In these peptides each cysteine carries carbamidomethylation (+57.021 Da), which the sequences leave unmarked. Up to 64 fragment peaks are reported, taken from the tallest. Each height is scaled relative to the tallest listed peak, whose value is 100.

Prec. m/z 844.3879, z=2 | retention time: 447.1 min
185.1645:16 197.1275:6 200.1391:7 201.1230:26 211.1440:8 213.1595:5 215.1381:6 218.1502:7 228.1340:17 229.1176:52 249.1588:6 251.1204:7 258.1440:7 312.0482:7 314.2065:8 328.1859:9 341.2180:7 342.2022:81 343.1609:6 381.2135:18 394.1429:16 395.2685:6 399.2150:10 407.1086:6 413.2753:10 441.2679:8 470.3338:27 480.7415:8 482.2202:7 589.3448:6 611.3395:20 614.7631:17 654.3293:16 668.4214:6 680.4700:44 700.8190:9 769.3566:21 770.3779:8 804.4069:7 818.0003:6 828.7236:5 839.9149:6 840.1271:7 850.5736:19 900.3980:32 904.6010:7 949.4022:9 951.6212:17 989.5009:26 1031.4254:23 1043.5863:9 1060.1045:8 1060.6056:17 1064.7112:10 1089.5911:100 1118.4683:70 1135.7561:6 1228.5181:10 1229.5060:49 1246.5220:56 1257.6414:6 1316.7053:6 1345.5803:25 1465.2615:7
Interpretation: LDLVQSMMDCLYAK via the M+1 peak (prob. 90%)
PTMs: only the fixed ones
Theoretical neutral mass: 1685.7827 Da
Backbone bonds with an ion: 10 of 13
Protein's organism: Homo sapiens
Residues the ladder does not order: L1-D2, C10-L11, A13-K14
Identified fragments: 185.1645: internal LV-CO | 200.1391: y2-H2O | 201.1230: a2 | 213.1595: internal LV | 218.1502: y2 | 228.1340: internal VQ | 229.1176: b2 | 314.2065: a3 | 328.1859: internal DLV | 341.2180: internal LVQ | 342.2022: b3 | 381.2135: y3 | 407.1086: internal MDC | 413.2753: a4 | 441.2679: b4 | 614.7631: y10-H2O++ | 654.3293: y5 | 769.3566: y6 | 770.3779: b7-NH3 | 900.3980: y7 | 1031.4254: y8 | 1118.4683: y9 | 1228.5181: y10-H2O | 1229.5060: y10-NH3 | 1246.5220: y10 | 1345.5803: y11

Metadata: The sample was obtained from Homo sapiens. Peptides were produced with trypsin as the protease. How were the ions fragmented? By HCD.